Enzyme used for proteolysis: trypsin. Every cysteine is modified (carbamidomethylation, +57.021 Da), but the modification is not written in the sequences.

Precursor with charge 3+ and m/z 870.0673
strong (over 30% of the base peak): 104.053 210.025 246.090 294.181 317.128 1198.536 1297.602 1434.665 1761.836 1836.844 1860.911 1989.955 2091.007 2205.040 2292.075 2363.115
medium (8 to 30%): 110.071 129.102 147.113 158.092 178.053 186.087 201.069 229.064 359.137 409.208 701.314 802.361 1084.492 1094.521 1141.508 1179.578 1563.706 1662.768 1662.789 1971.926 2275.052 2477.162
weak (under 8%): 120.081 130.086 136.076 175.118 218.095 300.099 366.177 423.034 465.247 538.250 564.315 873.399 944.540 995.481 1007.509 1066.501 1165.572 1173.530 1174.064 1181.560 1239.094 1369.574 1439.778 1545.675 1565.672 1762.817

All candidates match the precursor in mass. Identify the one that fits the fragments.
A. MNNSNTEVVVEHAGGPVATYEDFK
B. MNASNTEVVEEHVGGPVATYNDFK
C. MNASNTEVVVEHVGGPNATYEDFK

Answer: C

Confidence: 0.99
Identified fragments: y11 at 1198.536 | y21 at 2292.075 | b2 at 246.090 | y22 at 2363.115 | imm. M at 104.053 | y16 at 1761.836 | y19 at 2091.007 | y20 at 2205.040 | y18 at 1989.955 | y2 at 294.181 | y13 at 1434.665 | y17 at 1860.911 | y12 at 1297.602 | b3 at 317.128 | y14 at 1563.706 | y15 at 1662.768 | y23 at 2477.162 | y10 at 1141.508 | y9 at 1084.492 | y21-NH3 at 2275.052 | y20-NH3++ at 1094.521 | y1-H2O at 129.102 | b2-NH3 at 229.064 | y5 at 701.314 | y6 at 802.361 | imm. H at 110.071 | NA internal at 186.087 | y1 at 147.113 | y3 at 409.208 | NA-CO internal at 158.092 | y18-H2O at 1971.926 | y18++ at 995.481 | VVEH internal at 465.247 | y4 at 538.250 | y7 at 873.399 | imm. F at 120.081 | imm. Y at 136.076 | a2 at 218.095 | VEH internal at 366.177 | b3-NH3 at 300.099 | y1-NH3 at 130.086